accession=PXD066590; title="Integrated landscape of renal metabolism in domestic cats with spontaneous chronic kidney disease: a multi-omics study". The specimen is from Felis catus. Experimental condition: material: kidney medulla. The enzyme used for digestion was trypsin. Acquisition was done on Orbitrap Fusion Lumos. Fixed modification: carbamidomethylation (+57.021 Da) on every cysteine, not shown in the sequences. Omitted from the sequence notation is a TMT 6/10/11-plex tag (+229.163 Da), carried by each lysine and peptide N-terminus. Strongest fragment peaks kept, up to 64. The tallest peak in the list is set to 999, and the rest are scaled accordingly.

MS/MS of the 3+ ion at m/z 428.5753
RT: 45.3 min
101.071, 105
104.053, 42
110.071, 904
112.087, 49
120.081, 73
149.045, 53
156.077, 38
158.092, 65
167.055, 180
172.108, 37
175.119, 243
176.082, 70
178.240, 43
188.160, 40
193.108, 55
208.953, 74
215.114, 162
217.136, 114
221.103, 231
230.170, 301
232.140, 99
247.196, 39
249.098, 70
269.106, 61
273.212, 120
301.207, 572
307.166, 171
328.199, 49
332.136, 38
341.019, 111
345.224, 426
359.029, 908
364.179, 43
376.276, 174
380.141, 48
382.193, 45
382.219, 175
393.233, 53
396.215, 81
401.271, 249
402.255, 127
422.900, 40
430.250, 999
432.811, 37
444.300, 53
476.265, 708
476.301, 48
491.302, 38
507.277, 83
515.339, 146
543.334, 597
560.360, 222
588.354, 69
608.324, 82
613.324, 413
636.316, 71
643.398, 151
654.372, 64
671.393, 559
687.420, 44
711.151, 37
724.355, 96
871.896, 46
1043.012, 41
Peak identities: 175.119: y1, 232.140: y2, 345.224: y3, 476.265: y4, 613.324: y5, 307.166: y5^2, 301.207: b1, 430.250: b2, 543.334: b3, 671.393: b4, 158.092: y1-17, 215.114: y2-17, 328.199: y3-17, 724.355: y6-17, 654.372: b4-17, 396.215: b5-17^2, 273.212: a1, 402.255: a2, 515.339: a3, 643.398: a4, 422.900: precursor-17^3, 269.106: internal-HM, 382.193: internal-HML, 101.071: imm. Q, 104.053: imm. M, 110.071: imm. H, 112.087: imm. R-17, 230.170: intact tag
Top hit: AELQHMLGR (confidence 99%)
Modifications: only the fixed ones | Calculated mass: 1282.7019 Da | Precursor mass error: +1.7 ppm | Backbone bonds with an ion: 8 of 8 | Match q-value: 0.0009 | From protein: sphingomyelin phosphodiesterase (SMPD2, A0ABI7VWU4) | Species: Felis catus | Observed mass: 1282.704 Da